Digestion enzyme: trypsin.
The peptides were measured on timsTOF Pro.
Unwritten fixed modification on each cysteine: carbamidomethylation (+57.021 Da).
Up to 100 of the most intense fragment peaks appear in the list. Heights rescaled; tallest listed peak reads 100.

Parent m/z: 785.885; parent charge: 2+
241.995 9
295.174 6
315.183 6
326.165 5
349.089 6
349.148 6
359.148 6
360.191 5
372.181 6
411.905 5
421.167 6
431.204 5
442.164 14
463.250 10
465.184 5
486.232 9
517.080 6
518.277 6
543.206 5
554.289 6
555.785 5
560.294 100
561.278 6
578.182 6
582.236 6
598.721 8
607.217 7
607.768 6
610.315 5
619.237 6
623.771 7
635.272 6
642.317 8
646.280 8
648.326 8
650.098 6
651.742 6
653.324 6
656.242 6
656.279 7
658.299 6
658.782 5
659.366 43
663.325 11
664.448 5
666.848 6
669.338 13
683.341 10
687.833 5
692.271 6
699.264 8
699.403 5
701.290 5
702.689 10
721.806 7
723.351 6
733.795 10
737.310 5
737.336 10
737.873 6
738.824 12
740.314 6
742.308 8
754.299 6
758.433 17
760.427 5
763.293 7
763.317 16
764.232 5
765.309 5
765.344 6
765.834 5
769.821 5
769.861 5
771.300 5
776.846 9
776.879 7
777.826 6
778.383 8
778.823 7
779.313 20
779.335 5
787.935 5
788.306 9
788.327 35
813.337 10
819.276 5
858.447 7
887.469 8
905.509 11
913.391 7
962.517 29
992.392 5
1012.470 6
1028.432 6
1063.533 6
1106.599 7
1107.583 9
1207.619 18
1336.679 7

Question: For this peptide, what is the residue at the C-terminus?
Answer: K (lysine).

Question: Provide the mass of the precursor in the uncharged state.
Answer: Taking the proton mass 1.00728 off the m/z and then multiplying by 2 gives 1569.755 Da.

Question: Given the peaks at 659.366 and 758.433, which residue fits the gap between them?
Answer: The gap amounts to 99.067; the matching residue is valine (V) at residue mass 99.068.

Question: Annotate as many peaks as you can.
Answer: y5 (463.25), y6 +P (560.29), y7 +V (659.37), y8 +V (758.43), y9 +F (905.51), y10 +G (962.52), y12 +GS (1106.60), y13 +T (1207.62), y14 +E (1336.68), b8 (813.34), precursor-H2O^2 (776.88), int. GSGF (349.15)

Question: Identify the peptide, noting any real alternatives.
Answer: YAETGSGFVVPSASAK, 0.99